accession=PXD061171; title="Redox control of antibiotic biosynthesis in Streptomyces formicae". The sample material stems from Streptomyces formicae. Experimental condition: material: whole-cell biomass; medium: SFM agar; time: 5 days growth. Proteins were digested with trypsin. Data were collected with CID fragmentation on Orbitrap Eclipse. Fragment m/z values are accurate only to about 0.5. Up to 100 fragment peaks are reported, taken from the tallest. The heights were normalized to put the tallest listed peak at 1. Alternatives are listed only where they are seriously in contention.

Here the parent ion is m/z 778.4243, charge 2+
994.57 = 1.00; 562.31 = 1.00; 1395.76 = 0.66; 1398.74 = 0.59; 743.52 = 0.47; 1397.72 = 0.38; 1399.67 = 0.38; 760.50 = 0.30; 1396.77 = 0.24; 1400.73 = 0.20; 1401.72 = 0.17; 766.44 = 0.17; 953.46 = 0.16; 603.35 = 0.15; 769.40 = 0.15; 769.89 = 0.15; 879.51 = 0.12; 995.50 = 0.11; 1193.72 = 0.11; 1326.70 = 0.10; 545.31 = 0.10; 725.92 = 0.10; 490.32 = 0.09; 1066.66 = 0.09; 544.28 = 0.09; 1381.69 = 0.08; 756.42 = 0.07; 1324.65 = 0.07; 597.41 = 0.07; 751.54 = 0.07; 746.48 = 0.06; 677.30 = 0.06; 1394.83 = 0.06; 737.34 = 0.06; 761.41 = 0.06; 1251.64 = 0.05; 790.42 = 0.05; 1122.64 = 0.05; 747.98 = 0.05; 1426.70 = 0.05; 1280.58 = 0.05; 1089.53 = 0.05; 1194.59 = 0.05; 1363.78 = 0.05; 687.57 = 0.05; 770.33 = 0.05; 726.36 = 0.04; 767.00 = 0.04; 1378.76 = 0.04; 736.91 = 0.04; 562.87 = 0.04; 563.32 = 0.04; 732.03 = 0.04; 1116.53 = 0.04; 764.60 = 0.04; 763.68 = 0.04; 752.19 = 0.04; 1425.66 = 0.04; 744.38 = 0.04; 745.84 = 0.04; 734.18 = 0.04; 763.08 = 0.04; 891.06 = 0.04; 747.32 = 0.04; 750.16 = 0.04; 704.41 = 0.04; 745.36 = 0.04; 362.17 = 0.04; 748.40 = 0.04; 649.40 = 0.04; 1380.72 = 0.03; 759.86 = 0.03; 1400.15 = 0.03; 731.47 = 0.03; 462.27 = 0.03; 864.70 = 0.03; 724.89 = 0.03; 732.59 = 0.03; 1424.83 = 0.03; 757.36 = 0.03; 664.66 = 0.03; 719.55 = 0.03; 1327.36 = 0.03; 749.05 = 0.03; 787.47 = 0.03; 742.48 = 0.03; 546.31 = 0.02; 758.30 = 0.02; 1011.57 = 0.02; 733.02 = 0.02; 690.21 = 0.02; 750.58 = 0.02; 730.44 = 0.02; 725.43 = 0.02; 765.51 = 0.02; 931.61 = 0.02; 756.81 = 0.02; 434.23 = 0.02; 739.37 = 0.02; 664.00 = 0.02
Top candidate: [TMTpro]-GQIYLDQASTR, probability 99%
Modifications: a TMTpro tag on the N-terminus
Elemental formula: C61[13C]7H111N17[15N]2O22
Theoretical neutral mass: 1554.8327 Da
Cleavages seen: 9 of 10
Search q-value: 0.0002
Protein: DUF5667 domain-containing protein (KY5_4535c, A0A291QDM1)
Protein positions: 171-181
Order taken from the database: S9-T10
Peak annotations: b1 = 362.17; y4 = 434.23; a2 = 462.27; b2 = 490.32; y5-H2O = 544.28; y5-NH3 = 545.31; y5-NH3 isotope = 546.31; y5 = 562.31; b3 = 603.35; y6 = 677.30; b4 = 766.44; parent-H2O 2+ = 769.40; y7 = 790.42; b5 = 879.51; y8 = 953.46; b6 = 994.57; b6 isotope = 995.50; y9 = 1066.66; b7 = 1122.64; b8 = 1193.72; b10-H2O = 1363.78; b10 = 1381.69